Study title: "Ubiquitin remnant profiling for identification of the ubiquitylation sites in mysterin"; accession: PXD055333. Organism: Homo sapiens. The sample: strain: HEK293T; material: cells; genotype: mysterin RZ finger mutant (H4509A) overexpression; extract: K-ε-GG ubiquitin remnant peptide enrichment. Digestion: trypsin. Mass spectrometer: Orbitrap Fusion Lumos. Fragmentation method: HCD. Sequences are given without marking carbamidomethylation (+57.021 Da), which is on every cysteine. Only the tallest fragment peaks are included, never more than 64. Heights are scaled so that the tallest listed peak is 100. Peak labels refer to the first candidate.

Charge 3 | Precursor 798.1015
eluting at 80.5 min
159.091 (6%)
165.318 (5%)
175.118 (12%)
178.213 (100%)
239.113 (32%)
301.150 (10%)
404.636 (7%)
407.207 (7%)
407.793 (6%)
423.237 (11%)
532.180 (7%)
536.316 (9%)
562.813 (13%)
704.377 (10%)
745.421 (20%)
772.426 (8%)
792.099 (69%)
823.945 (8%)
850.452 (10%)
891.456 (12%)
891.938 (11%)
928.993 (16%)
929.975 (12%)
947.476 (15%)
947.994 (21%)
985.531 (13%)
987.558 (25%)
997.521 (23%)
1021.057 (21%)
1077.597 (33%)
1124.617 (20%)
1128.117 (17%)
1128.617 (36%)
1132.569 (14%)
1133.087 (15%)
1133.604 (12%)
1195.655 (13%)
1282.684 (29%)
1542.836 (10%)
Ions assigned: y1 175.118 | y6 745.421 | y7 987.558 | y8 1124.617 | y8^2 562.813 | y9 1195.655 | y10 1282.684 | y12 1542.836 | y14^2 928.993 | y15^2 985.531 | y16^2 1021.057 | y17^2 1077.597 | y18^2 1128.117 | b2 239.113 | b4 423.237 | b5 536.316 | b7 850.452 | b8 997.521 | precursor-18^3 792.099 | imm. W 159.091 | y18^2 iso1 1128.617
Best match: HTIALWQFLSAHK[GG]SEQLLR
Posterior probability: 0.99
Mods: a diglycine remnant of ubiquitin on K13 | Molecular formula: C109H170N32O29 | Precursor mass error: +0.6 ppm | Explained intensity: 61% | Bonds covered: 13 of 18 | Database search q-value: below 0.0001 | Observed mass: 2391.283 Da | Order not fixed by the main ion series: W6-Q7, S14-L18